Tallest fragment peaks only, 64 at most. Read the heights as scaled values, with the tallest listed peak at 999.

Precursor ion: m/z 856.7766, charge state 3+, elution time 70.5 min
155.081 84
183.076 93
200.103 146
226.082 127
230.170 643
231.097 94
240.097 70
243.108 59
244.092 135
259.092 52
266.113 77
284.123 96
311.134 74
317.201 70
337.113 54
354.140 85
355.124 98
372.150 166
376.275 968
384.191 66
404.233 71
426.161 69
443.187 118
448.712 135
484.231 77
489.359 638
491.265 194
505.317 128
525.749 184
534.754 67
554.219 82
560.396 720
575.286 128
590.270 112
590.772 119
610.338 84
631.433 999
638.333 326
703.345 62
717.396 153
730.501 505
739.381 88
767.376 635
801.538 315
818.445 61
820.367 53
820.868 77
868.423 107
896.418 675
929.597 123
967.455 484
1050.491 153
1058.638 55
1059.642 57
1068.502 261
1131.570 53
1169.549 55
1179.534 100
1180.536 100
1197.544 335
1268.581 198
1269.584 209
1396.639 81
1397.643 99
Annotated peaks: 376.275 y1 | 489.359 y2 | 560.396 y3 | 631.433 y4 | 730.501 y5 | 801.538 y6 | 929.597 y7 | 1058.638 y8 | 317.201 b1 | 404.233 b2 | 491.265 b3 | 638.333 b4 | 767.376 b5 | 896.418 b6 | 967.455 b7 | 1068.502 b8 | 1197.544 b9 | 1268.581 b10 | 1396.639 b11 | 1050.491 b8-H2O | 1179.534 b9-H2O | 610.338 a4 | 739.381 a5 | 868.423 a6 | 1169.549 a9 | 200.103 int AQ | 226.082 int NE-H2O | 231.097 int TE | 243.108 int QN | 244.092 int NE | 259.092 int EE | 354.140 int QNE-H2O | 372.150 int QNE | 443.187 int EAQN | 230.170 whole tag | 1059.642 y8 isotope | 1180.536 b9-H2O isotope | 1269.584 b10 isotope | 1397.643 b11 isotope
Top candidate: (tmt)-SSSFEEATEAQNEQAVAALK(tmt) - 0.99
Formula: C104[13C]8H180N26[15N]2O40 | Calculated monoisotopic mass: 2567.3121 Da | Precursor mass error: -1.6 ppm | Share of listed intensity explained: 82% | Cleavages seen: 19 of 19 | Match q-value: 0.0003 | Source protein: Limpet, isoform K (Lmpt, Q7KUQ6) | Neutral mass: 2567.308 Da | Order not shown by the fragments: none

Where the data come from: The sample was sourced from Drosophila melanogaster. Recorded for this sample: run type: fraction series; strain: w1118; material: thorax (skeletal muscle), male; mixed conditions: age 1 week and 8 weeks; fraction: 4. Cleaved with trypsin. The measurements used Orbitrap Fusion as the mass spectrometer and HCD for fragmentation.